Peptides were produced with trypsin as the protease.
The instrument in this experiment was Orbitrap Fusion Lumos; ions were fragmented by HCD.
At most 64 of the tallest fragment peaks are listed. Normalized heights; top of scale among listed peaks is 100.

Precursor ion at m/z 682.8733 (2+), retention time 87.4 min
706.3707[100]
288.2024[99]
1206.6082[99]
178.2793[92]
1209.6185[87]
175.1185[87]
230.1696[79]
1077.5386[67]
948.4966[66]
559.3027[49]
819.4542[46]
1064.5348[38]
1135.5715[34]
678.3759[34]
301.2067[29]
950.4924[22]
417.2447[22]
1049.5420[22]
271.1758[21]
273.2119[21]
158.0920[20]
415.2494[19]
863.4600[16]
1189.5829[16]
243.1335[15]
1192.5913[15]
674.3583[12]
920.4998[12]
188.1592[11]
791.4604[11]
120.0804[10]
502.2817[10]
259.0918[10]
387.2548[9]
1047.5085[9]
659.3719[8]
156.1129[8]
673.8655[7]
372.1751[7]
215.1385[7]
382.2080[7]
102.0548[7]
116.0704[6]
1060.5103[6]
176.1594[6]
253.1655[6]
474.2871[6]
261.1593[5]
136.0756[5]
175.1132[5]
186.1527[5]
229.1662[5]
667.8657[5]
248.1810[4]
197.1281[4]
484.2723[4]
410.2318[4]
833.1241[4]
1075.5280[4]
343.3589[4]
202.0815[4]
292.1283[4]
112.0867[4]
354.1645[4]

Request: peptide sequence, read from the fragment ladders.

Precursor: m/z 682.8733; charge: 2+; neutral mass: 1363.732 Da.

y series from the C-terminal end, starting value H2O + H+ (19.018):
y1 175.1185: +156.1007 = R
y2 288.2024: +113.0839 = L/I
y3 417.2447: +129.0423 = E
y5 659.3719: +242.1272 = possibly E + L/I (order not shown)
y7 863.4600: +204.0881 = possibly F + G (order not shown)
y8 950.4924: +87.0324 = S
y9 1064.5348: +114.0424 = N
From the final y ion to the full peptide (MH+): 300.20 = A with the terminal +229.16

From a start of one proton (1.007), the b ions read from the N-terminal end:
b1 301.2067: +300.1994 = A with the terminal +229.16
b2 415.2494: +114.0427 = N
b3 502.2817: +87.0323 = S
b4 559.3027: +57.0210 = G
b5 706.3707: +147.0680 = F
b6 819.4542: +113.0835 = L/I
b7 948.4966: +129.0424 = E
b8 1077.5386: +129.0420 = E
The whole peptide (MH+ - H2O) lies 269.19 above the last b ion, matching possibly L/I + R (order not shown)

Result: (tmt)-ANSGFLEELR, 1363.730 Da (calculated). The steps do not tell L from I, so the letters chosen there are not shown by the ladders.

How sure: confident, 99%
Peak identities: 102.05 = Imm-E, 112.09 = Imm-R-17, 120.08 = Imm-F, 158.09 = y1-17, 175.12 = y1, 202.08 = int. NS, 215.14 = int. LE-28, 230.17 = intact tag, 243.13 = int. LE, 259.09 = int. EE, 261.16 = int. FL, 271.18 = y2-17, 273.21 = a1, 288.20 = y2, 292.13 = int. SGF, 301.21 = b1, 354.16 = int. LEE-18, 372.18 = int. LEE, 387.25 = a2, 415.25 = b2, 417.24 = y3, 474.29 = a3, 484.27 = b3-18, 502.28 = b3, 559.30 = b4, 659.37 = y5, 673.87 = precursor-18^2, 674.36 = precursor-17^2, 678.38 = a5, 706.37 = b5, 791.46 = a6, 819.45 = b6, 863.46 = y7, 920.50 = a7, 948.50 = b7, 950.49 = y8, 1047.51 = y9-17, 1049.54 = a8, 1060.51 = b8-17, 1064.53 = y9, 1077.54 = b8